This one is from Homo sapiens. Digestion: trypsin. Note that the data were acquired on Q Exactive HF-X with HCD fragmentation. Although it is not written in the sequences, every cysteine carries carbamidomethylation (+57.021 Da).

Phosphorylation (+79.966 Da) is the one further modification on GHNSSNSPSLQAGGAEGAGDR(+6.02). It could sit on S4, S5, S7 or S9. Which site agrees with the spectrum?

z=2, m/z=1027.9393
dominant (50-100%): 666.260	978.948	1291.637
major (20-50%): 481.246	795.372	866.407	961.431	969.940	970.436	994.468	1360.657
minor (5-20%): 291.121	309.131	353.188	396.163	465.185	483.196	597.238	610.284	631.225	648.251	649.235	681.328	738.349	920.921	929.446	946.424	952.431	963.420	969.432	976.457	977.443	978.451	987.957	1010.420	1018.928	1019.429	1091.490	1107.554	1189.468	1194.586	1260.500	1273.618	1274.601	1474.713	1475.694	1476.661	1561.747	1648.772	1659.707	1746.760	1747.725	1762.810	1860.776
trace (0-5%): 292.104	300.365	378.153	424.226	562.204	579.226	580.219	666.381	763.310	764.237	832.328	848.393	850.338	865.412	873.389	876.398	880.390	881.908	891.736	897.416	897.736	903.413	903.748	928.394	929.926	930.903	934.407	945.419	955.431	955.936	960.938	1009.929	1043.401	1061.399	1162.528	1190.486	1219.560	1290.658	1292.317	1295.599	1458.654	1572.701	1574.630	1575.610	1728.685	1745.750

Ion evidence (b5 at 483.196 and b6 at 597.238) fits S7, not S5. The signal assigned to b7 at 764.237, y13 at 1194.586 and y14 at 1291.637 is compatible with S7 and not with S9. The modification must be on S7, not on S4, to fit b4 at 396.163, b5 at 483.196 and b6 at 597.238. Answer: S7 (GHNSSNS(+79.97)PSLQAGGAEGAGDR(+6.02)).

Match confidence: confident
Ions assigned: 353.188 y3; 424.226 y4; 481.246 y5; 610.284 y6; 681.328 y7; 738.349 y8; 795.372 y9; 866.407 y10; 994.468 y11; 1107.554 y12; 1194.586 y13; 1291.637 y14; 1659.707 y17; 1746.760 y18; 1860.776 y19; 930.903 y19(2+); 309.131 b3; 396.163 b4; 483.196 b5; 597.238 b6; 764.237 b7; 1061.399 b10; 1189.468 b11; 1260.500 b12; 1574.630 b16; 848.393 y10-H2O; 976.457 y11-H2O; 977.443 y11-NH3; 1273.618 y14-H2O; 1274.601 y14-NH3; 1360.657 y15-H3PO4; 1474.713 y16-H3PO4; 1561.747 y17-H3PO4; 1648.772 y18-H3PO4; 1762.810 y19-H3PO4; 881.908 y19-H3PO4(2+); 291.121 b3-H2O; 292.104 b3-NH3; 378.153 b4-H2O; 465.185 b5-H2O; 579.226 b6-H2O; 580.219 b6-NH3; 666.260 b7-H3PO4; 763.310 b8-H3PO4; 850.338 b9-H3PO4; 963.420 b10-H3PO4; 1043.401 b10-H2O; 1091.490 b11-H3PO4; 1162.528 b12-H3PO4; 1219.560 b13-H3PO4; 1476.661 b16-H3PO4; 978.948 precursor-H3PO4(2+); 1018.928 precursor-H2O(2+); 1019.429 precursor-NH3(2+)